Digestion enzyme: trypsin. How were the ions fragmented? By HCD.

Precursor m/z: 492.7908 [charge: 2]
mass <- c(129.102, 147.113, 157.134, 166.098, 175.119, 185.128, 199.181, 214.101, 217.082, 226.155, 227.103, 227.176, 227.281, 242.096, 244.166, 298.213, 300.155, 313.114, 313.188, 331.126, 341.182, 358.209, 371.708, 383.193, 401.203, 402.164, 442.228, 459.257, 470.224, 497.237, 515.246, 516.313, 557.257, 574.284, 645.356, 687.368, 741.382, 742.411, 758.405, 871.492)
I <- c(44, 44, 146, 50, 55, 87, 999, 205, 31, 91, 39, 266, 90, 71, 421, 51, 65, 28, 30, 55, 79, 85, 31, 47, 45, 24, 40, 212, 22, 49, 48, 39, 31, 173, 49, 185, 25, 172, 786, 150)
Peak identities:
ion	m/z
y1 +K	147.11
y2 +P	244.17
y3 +N	358.21
y4 +T	459.26
y5 +D	574.28
y6 +I	687.37
y7 +A	758.41
y8 +I	871.49
b2 +II	227.18
b3 +A	298.21
y1-H2O	129.10
y2-H2O	226.16
y3-NH3	341.18
y4-NH3	442.23
y5-NH3	557.26
y7-NH3	741.38
a2	199.18
internal IA-CO	157.13
internal IA	185.13
internal DT	217.08
internal AID	300.16
internal DTN-H2O	313.11
internal DTN	331.13
internal AIDT	401.20
Top hit: IIAIDTNPK (very strong)
Modifications: none
Theoretical neutral mass: 983.5651 Da
Cleavages seen: 8 of 8
Measured neutral mass: 983.567 Da